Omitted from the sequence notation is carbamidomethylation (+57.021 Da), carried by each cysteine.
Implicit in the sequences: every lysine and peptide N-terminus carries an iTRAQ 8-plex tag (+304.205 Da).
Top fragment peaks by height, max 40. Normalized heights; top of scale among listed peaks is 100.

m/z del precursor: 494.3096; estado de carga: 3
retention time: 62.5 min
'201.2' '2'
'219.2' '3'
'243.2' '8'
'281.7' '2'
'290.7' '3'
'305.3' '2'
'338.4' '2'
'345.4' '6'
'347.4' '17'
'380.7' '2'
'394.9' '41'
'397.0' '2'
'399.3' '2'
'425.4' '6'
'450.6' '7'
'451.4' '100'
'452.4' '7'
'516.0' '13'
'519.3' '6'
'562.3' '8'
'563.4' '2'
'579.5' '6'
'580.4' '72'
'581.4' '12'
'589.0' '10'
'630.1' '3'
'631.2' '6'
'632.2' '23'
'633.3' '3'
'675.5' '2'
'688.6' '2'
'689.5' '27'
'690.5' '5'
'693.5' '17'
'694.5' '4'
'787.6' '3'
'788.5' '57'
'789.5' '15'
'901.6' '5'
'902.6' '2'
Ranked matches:
  DVIGVLEK, 99%
Formula: C53[13C]14H117N15[15N]2O19 | Intensity explained: 82% | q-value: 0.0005 | Source protein: Protein-tyrosine kinase 2-beta (Ptk2b, P70600)
Annotation: y(2)^2 290.7 | b(4)^2 345.4 | y(3)^2 347.4 | b(5)^2 394.9 | y(4)^2 397.0 | y(5)^2 425.4 | y(1) or b(6)^2 451.4 | b(7)^2 516.0 | b(2) 519.3 | y(2)-18 562.3 | y(2)-18 M+1 563.4 | y(2) 580.4 | y(2) M+1 581.4 | b(4) 689.5 | b(4) M+1 690.5 | y(3) 693.5 | y(3) M+1 694.5 | b(5) 788.5 | b(5) M+1 789.5 | b(6) 901.6 | b(6) M+1 902.6

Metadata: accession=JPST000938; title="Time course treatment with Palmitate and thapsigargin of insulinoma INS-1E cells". The sample was prepared from Rattus rattus. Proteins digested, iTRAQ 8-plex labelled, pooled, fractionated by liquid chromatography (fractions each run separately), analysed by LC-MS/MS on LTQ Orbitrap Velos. Experimental condition: material: INS-1E insulinoma cells; strain: INS-1E. Protease: trypsin. Measured on LTQ Orbitrap Velos (CID). The fragment scans are low resolution (about ±0.5 m/z).